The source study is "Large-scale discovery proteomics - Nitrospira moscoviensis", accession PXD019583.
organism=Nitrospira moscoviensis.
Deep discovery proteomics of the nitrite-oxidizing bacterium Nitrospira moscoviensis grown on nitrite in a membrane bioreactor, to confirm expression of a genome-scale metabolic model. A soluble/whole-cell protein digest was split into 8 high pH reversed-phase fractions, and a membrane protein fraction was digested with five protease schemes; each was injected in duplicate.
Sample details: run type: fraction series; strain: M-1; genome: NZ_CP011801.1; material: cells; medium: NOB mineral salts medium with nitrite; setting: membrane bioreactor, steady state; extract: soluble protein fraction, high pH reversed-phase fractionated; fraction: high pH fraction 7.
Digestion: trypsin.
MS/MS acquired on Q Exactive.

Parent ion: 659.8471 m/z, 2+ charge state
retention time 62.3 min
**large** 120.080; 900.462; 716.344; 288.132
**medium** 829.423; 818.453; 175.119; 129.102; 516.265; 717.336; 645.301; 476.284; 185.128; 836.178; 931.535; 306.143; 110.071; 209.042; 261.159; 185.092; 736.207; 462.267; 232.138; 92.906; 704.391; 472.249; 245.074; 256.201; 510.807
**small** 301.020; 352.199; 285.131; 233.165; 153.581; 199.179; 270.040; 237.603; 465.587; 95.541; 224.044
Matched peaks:
- immonium H, 110.071
- immonium F, 120.080
- y1, 175.119
- LA internal, 185.128
- y2, 232.138
- FL-CO internal, 233.165
- FL internal, 261.159
- FH internal, 285.131
- b3-H2O, 288.132
- b3, 306.143
- b5-H2O, 472.249
- y4, 516.265
- y5, 645.301
- y6, 716.344
- y7, 829.423
- y8, 900.462
Peptide candidates:
- GTFLALAEFHGR [0.99]
Mods: none
Formula: C61H91N17O16
Monoisotopic mass: 1317.6830 Da
Precursor mass error: -2.5 ppm
Explained intensity: 61%
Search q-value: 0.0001
Neutral mass: 1317.680 Da